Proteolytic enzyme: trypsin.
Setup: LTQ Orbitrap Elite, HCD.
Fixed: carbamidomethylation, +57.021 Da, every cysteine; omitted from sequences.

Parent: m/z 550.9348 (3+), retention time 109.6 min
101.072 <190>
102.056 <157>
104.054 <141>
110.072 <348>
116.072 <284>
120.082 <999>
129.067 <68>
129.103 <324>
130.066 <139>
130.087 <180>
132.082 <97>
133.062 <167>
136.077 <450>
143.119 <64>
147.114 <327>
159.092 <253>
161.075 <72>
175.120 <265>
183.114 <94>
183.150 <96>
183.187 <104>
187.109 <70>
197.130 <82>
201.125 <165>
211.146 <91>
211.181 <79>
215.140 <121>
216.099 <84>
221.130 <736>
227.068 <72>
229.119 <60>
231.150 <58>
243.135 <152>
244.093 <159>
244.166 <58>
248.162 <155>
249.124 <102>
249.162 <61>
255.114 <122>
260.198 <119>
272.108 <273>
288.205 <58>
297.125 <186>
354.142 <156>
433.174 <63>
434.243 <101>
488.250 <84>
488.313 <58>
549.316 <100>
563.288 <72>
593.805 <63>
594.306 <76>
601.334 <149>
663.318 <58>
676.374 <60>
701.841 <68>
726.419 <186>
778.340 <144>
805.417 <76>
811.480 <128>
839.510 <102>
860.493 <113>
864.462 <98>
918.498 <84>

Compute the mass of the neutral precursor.
1649.783 Da; that is (m/z − 1.00728) times 3.

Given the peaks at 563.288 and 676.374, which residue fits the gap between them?
Here the gap is 113.086, a match for leucine or isoleucine (L/I) with its residue mass of 113.084.

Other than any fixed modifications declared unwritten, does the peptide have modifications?
Nope.

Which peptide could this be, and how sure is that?
* TFTDHMLEIEWTK, almost certain

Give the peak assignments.
102.06 imm. E, 104.05 imm. M, 110.07 imm. H, 116.07 y2-NH3^2, 120.08 imm. F, 129.10 y1-H2O, 130.09 y1-NH3, 147.11 y1, 159.09 imm. W, 215.14 internal LE-CO, 221.13 a2, 243.14 internal LE, 248.16 y2, 249.12 b2, 354.14 internal TDH, 434.24 y3, 563.29 y4, 593.81 y9^2, 594.31 y9^2 iso1, 676.37 y5, 701.84 y11^2, 805.42 y6, 918.50 y7

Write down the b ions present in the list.
b2.

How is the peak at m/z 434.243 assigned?
The annotation at m/z 434.243 is y3, which stands for the last 3 residues (WTK), charge 1+.

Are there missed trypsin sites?
No missed sites.